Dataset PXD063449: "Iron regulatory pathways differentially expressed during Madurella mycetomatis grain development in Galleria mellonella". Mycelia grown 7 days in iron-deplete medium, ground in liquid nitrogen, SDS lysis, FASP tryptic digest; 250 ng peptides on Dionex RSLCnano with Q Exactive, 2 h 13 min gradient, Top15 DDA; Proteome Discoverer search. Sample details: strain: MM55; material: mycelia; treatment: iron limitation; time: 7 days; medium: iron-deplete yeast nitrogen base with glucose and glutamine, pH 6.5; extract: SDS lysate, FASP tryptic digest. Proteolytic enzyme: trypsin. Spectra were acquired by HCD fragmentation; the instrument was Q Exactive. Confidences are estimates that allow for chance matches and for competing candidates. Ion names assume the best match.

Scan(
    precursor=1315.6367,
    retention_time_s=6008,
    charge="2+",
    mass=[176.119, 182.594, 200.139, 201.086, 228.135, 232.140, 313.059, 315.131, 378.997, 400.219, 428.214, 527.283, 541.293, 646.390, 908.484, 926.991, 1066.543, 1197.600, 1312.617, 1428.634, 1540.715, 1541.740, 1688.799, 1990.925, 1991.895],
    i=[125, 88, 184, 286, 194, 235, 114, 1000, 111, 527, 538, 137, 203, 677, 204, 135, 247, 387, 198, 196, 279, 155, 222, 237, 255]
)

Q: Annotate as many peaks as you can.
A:
200.14 int NI-CO
201.09 b2
228.14 int NI
232.14 y2
315.13 b3
400.22 a4
428.21 b4
541.29 b5
646.39 y6
908.48 y8
1066.54 y10
1197.60 y11
1312.62 y12
1540.72 y14
1990.93 y18

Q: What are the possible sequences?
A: AENIIVSDTFLDDMSAFDLTTVGR 0.99

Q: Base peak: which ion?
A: The peak at m/z 315.131 is the ion b3, which here means the first 3 residues (AEN), charge 1+.

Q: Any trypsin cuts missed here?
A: There are none.

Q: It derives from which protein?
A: Protein ecm33 (MMYC01_201119, A0A175WE26), residues 135 to 158.

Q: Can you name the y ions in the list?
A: y2, y6, y8, y10, y11, y12, y14 and y18.